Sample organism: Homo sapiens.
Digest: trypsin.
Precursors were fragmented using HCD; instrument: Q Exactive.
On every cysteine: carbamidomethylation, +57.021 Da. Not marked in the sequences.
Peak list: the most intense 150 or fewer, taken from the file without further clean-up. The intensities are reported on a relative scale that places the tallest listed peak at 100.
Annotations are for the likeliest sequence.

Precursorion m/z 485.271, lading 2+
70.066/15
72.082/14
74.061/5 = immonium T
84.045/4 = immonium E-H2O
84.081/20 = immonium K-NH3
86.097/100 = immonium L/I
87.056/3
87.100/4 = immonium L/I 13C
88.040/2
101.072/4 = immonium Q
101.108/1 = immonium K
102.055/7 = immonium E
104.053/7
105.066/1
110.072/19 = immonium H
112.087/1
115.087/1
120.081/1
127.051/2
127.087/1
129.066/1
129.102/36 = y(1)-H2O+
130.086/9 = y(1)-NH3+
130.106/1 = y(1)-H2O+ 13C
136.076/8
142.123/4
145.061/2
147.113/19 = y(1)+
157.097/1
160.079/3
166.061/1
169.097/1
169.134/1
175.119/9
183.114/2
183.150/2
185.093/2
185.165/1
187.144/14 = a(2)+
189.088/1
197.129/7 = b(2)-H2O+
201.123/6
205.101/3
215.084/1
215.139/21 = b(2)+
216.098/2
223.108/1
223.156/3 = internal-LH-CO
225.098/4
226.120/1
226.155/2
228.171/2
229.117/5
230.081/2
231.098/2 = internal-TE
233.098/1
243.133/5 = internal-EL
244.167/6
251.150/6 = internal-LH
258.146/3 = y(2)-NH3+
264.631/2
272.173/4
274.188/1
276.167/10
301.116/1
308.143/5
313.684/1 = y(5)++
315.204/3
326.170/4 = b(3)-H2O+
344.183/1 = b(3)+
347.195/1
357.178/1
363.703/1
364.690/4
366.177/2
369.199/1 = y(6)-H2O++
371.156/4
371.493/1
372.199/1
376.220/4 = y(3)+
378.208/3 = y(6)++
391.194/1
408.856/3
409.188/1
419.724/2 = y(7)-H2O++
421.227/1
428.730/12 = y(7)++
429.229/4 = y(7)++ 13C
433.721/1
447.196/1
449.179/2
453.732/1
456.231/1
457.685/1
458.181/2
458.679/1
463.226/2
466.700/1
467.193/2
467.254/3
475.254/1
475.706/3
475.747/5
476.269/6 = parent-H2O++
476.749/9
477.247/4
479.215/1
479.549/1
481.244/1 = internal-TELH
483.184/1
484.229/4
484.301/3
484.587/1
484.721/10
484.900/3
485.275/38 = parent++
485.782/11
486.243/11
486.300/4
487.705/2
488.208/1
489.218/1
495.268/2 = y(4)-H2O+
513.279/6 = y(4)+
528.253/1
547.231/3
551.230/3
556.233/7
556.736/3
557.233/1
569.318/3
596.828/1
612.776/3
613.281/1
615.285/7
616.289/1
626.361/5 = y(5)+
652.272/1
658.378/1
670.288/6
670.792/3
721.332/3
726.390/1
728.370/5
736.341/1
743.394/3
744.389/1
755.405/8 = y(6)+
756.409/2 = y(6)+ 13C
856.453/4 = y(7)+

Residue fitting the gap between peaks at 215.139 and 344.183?
A difference of 129.044 is observed; it matches glutamate (E), residue mass 129.043.

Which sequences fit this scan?
LTELHTQK
ID confidence: high, 99%

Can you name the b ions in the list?
b2 and b3.

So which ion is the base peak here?
For m/z 86.097, the assignment is immonium L/I: the immonium ion of leucine or isoleucine.

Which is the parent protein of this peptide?
Serine/threonine-protein kinase MRCK alpha (CDC42BPA, Q5VT25), residues 586 to 593.